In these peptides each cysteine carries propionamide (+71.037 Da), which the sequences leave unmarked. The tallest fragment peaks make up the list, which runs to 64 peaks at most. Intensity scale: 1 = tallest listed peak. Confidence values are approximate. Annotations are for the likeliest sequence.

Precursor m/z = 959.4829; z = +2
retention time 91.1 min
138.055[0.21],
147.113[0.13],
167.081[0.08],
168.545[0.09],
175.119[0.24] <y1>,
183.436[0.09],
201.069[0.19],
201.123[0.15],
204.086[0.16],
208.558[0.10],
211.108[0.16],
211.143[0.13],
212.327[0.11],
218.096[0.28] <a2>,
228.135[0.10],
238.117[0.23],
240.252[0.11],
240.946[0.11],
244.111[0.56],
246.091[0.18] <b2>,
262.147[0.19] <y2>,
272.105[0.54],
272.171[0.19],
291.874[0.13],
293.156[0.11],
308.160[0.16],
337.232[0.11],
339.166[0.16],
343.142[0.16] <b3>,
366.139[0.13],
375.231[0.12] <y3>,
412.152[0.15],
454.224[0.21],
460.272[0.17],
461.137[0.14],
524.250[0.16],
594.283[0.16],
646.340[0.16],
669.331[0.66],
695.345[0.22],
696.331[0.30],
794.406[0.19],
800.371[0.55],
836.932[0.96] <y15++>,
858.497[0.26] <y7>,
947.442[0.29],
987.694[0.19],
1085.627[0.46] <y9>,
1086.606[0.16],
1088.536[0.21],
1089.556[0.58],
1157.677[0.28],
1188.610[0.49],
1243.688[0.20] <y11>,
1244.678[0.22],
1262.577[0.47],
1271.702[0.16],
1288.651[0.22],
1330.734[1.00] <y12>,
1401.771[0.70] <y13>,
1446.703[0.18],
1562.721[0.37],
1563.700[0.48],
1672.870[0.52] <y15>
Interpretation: ACPCASSAQVLQELLSR (99%)
Elemental formula: C79H136N24O27S2
Mass error: +3.4 ppm
Matched intensity: 31%
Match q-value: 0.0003
Source protein: Tenascin-R (TNR, Q92752)
Position in protein: 124-140
Protein's organism: Homo sapiens
Residues the ladder does not order: A1-C2, S7-A8, Q9-V10, L11-L14
Likely also present: EVQGNESDLFMSYFPR (2+, m/z 959.94): y2 272.171, y5 669.331, y6 800.371, y7 947.442, y10 1262.577

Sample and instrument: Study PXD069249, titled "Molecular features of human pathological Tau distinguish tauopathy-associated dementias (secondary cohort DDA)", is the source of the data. The sample under study is from Homo sapiens. The sample: material: brain tissue, Brodmann area 39; extract: sarkosyl-insoluble fraction; clinical group: Pick's disease. The proteins underwent trypsin digestion. The measurements used Q Exactive HF as the mass spectrometer and HCD for fragmentation.